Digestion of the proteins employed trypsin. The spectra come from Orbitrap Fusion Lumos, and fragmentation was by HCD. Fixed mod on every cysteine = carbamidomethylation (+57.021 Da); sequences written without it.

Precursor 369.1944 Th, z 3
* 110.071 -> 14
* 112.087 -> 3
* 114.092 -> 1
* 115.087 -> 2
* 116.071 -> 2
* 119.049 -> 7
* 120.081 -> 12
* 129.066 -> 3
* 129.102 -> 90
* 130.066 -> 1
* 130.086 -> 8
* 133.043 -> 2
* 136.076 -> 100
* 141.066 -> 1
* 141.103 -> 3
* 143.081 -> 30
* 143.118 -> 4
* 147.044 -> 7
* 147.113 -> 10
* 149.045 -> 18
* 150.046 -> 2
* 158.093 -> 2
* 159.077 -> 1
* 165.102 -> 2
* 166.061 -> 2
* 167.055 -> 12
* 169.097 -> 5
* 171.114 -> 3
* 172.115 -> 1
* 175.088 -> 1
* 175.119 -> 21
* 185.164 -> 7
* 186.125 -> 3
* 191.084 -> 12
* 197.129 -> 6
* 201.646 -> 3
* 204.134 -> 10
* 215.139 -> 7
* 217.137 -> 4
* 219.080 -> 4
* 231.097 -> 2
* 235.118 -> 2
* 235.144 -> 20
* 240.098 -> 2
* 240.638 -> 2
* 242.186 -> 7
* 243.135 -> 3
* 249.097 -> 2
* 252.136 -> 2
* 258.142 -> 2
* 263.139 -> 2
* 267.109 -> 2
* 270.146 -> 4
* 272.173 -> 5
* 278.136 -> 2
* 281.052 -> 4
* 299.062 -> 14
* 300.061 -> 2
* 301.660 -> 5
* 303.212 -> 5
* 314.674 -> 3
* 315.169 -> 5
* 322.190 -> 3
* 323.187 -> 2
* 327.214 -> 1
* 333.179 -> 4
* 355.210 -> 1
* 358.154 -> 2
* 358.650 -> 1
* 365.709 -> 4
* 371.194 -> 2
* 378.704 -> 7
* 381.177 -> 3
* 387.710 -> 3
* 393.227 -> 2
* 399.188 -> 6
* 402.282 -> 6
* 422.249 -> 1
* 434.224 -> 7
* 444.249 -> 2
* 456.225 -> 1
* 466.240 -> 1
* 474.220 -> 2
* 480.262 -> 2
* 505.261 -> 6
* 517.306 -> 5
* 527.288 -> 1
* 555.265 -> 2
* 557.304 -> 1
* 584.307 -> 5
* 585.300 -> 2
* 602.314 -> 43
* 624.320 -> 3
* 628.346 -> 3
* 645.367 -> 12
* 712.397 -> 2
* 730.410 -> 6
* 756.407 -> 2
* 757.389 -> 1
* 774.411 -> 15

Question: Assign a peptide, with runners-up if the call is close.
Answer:
1) SMIEQDVKR	high, 99%

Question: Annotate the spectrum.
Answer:
| m/z | ion |
|---|---|
| 175.119 | y1 |
| 303.212 | y2 |
| 402.282 | y3 |
| 201.646 | y3^2 |
| 517.306 | y4 |
| 645.367 | y5 |
| 323.187 | y5^2 |
| 774.411 | y6 |
| 387.710 | y6^2 |
| 444.249 | y7^2 |
| 219.080 | b2 |
| 466.240 | b8^2 |
| 158.093 | y1-NH3 |
| 628.346 | y5-NH3 |
| 314.674 | y5-NH3^2 |
| 756.407 | y6-H2O |
| 757.389 | y6-NH3 |
| 378.704 | y6-H2O^2 |
| 191.084 | a2 |
| 112.087 | immonium R-NH3 |
Likely co-fragmented peptide: YVLKPATEGK/3 at m/z 369.21, with y1 147.113, y2 204.134, b2 263.139, y3 333.179, y4 434.224, y5 505.261, y6 602.314, y7 730.410